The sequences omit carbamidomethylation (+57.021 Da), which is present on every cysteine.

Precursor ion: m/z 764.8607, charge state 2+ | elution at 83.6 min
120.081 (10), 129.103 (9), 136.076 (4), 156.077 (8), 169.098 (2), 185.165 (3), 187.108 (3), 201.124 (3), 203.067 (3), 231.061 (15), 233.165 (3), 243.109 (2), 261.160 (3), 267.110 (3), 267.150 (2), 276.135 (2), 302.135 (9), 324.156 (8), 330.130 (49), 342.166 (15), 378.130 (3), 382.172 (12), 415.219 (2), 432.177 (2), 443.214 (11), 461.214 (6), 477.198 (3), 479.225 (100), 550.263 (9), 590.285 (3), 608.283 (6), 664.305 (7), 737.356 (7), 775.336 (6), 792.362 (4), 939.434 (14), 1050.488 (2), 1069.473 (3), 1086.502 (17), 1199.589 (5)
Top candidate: DDVIFFQNAPPEH (near certain)
Modifications: none | Formula: C70H97N17O22 | Monoisotopic mass: 1527.6994 Da | Mass error: +4.9 ppm | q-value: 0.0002 | Organism: Trichoplusia ni | Observed mass: 1527.707 Da | Order not fixed by the main ion series: P11-E12
Peak identities: imm. F (120.081); y1 (156.077); internal AP (169.098); a2 (203.067); b2 (231.061); internal IF-CO (233.165); internal QN (243.109); internal IF (261.160); y2-H2O (267.110); internal FQ (276.135); a3 (302.135); internal PPE (324.156); b3 (330.130); y3 (382.172); a4 (415.219); b4 (443.214); y4-H2O (461.214); y4 (479.225); y5 (550.263); b5 (590.285); y6 (664.305); b6 (737.356); y7-NH3 (775.336); y7 (792.362); y8 (939.434); b9 (1050.488); y9-NH3 (1069.473); y9 (1086.502); y10 (1199.589)

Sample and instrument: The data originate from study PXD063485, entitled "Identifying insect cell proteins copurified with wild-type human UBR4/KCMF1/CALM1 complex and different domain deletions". The sample was taken from Trichoplusia ni. Protease for the digest: Asp-N. Spectra were acquired by HCD fragmentation; the instrument was Orbitrap Exploris 480.